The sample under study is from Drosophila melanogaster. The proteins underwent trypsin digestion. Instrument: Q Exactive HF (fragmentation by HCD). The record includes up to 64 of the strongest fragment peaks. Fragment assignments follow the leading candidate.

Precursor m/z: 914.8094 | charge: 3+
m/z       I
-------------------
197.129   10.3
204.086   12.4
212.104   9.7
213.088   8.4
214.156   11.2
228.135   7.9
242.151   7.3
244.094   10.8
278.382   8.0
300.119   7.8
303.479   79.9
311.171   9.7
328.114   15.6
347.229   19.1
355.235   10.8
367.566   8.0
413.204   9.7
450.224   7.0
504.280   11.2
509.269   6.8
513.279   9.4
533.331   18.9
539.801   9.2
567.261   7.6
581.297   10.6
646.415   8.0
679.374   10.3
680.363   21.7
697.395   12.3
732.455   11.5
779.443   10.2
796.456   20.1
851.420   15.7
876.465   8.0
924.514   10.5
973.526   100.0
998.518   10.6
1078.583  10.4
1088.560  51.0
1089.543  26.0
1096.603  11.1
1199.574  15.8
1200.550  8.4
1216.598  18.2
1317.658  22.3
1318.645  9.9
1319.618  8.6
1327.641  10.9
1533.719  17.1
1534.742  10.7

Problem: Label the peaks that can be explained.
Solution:
| m/z | ion |
|---|---|
| 213.088 | DP internal |
| 214.156 | a2 |
| 228.135 | QV internal |
| 242.151 | b2 |
| 244.094 | DQ internal |
| 328.114 | DPD internal |
| 347.229 | y3 |
| 355.235 | b3 |
| 533.331 | y5 |
| 581.297 | b5-NH3 |
| 646.415 | y6 |
| 679.374 | b6-H2O |
| 680.363 | b6-NH3 |
| 697.395 | b6 |
| 779.443 | b7-NH3 |
| 796.456 | b7 |
| 876.465 | y8 |
| 924.514 | b8 |
| 973.526 | y9 |
| 1078.583 | b10-H2O |
| 1088.560 | y10 |
| 1096.603 | b10 |
| 1199.574 | y11-NH3 |
| 1216.598 | y11 |
| 1317.658 | y12 |
| 1533.719 | y14 |

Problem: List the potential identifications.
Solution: QLIDQVVQTALSETQDPDDISVTVK
Confidence: very high

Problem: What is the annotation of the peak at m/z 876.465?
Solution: Identity of m/z 876.465: y8 - the last 8 residues (DDISVTVK), charge 1+.